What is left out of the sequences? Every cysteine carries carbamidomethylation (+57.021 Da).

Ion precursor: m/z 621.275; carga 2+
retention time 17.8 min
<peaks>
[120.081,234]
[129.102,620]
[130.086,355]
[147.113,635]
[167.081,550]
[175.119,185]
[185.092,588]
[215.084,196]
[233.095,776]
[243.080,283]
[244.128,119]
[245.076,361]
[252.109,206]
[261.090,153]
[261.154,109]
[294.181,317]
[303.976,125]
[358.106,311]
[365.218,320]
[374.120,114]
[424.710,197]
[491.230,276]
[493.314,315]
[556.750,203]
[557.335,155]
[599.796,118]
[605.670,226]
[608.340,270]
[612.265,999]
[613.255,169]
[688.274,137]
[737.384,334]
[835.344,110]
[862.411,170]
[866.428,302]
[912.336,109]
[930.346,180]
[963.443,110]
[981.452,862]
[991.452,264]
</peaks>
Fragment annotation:
147.113: y1 +K
294.181: y2 +F
365.218: y3 +A
493.314: y4 +K
608.340: y5 +D
737.384: y6 +E
866.428: y7 +E
981.452: y8 +D
491.230: y8^2+
556.750: y9^2+ +M
261.090: b2 +EM
129.102: y1-H2O
130.086: y1-NH3
424.710: y7-H2O^2+
963.443: y8-H2O
243.080: b2-H2O
358.106: b3-H2O
930.346: b8-H2O
233.095: a2
612.265: precursor-H2O^2+
244.128: int DK
245.076: int DE
374.120: int DEE
120.081: F immonium
Sequences that fit:
* EMDEEDKAFK - secure
Modifications: none
Bonds covered: 9 of 9
Protein: Translation machinery-associated protein 7 (TMA7, Q9Y2S6)
Residues: 21-30
Protein's organism: Homo sapiens

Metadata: The analysed material came from Homo sapiens. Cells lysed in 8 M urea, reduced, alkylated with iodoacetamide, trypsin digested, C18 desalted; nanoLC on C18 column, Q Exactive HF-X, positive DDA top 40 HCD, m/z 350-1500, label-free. Recorded for this sample: strain: RD cell line; EV-A71 strain H; material: cells; medium: DMEM with 2% FBS; treatment: EV-A71 infection + Pien Tze Huang; dose: 20 µg/mL Pien Tze Huang; MOI 0.01; time: 24 h. Protease used: trypsin. Fragment ions were generated by HCD.